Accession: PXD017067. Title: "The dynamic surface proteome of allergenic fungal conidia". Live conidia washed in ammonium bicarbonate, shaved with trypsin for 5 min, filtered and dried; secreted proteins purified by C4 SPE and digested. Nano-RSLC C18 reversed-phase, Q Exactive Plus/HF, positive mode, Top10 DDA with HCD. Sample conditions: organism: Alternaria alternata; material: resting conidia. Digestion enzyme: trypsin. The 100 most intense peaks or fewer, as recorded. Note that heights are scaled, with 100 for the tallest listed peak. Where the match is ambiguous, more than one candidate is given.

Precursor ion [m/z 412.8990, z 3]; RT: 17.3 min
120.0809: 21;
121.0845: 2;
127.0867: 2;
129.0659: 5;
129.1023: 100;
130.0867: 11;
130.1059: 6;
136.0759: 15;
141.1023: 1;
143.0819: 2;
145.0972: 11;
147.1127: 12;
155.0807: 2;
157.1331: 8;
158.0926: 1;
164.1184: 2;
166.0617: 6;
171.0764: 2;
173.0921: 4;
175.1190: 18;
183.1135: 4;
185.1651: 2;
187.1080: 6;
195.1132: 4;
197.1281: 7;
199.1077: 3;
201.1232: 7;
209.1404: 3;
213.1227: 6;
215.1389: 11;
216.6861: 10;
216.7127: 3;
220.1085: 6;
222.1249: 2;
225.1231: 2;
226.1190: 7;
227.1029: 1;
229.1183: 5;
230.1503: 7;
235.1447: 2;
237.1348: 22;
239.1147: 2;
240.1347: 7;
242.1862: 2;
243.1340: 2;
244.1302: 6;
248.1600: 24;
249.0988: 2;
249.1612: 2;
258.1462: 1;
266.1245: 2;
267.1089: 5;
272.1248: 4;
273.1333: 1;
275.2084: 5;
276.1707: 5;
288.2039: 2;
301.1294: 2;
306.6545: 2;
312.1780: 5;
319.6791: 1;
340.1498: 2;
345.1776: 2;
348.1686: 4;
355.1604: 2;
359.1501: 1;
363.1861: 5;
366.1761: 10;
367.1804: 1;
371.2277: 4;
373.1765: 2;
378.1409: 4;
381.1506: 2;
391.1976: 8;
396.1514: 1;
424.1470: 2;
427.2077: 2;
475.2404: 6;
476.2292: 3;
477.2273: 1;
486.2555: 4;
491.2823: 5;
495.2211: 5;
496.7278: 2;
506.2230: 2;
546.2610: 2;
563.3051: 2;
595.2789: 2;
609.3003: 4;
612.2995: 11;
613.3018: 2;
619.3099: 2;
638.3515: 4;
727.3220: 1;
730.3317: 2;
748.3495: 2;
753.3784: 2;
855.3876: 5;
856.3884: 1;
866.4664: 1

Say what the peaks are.
y1 at 147.1127 | y2 at 248.1600 | y3 at 363.1861 | y4 at 491.2823 | y5 at 638.3515 | y5++ at 319.6791 | y6 at 753.3784 | y7 at 866.4664 | b2 at 242.1862 | b3 at 371.2277 | y1-H2O at 129.1023 | y1-NH3 at 130.0867 | y2-H2O at 230.1503 | y3-H2O at 345.1776 | y3-H2O++ at 173.0921 | DFK internal at 391.1976 | KELD internal at 486.2555 | DFKD internal at 506.2230 | F immonium at 120.0809 | F immonium isotope at 121.0845 | y1-H2O isotope at 130.1059 | y2 isotope at 249.1612

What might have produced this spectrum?
IKELDFKDTK
Confidence in the match: 99%

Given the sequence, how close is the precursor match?
The calculated m/z equals 412.8993; accordingly, the error equals -0.8 ppm.